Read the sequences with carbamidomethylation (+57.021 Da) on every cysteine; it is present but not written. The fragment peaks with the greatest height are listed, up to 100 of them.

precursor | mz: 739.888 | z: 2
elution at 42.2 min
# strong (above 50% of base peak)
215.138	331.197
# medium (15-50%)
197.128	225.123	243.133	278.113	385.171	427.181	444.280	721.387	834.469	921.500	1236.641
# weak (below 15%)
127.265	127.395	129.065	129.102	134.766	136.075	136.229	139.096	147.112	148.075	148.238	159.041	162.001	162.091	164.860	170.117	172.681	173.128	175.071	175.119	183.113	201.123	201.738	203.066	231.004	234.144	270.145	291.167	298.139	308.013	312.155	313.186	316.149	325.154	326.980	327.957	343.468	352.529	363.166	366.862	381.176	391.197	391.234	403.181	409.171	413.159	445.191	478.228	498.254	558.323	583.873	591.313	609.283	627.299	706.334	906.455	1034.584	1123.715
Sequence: EISDLSIYNLPSK
Confidence: near certain
PTMs: none; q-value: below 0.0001; Taxon: Flavobacterium johnsoniae
Fragment ions: 129.102 y1-H2O | 136.075 immonium Y | 147.112 y1 | 173.128 int(IS-CO) | 175.071 int(SD-CO) | 183.113 int(IS-H2O) | 201.123 int(IS) | 203.066 int(SD) | 215.138 a2 | 225.123 b2-H2O | 234.144 y2 | 243.133 b2 | 278.113 int(YN) | 298.139 int(ISD-H2O) | 312.155 b3-H2O | 313.186 y3-H2O | 316.149 int(ISD) | 331.197 y3 | 391.197 int(IYN) | 403.181 int(SDLS) | 427.181 b4-H2O | 444.280 y4 | 445.191 b4 | 478.228 int(SIYN) | 558.323 y5 | 627.299 b6-H2O | 721.387 y6 | 834.469 y7 | 921.500 y8 | 1034.584 y9 | 1236.641 y11

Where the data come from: This sample is of Flavobacterium johnsoniae UW101 origin. Conditions of this sample: strain: UW101; extract: SDS-PAGE gel bands, trypsin digest. Digested with trypsin. Spectra from Orbitrap Fusion Lumos.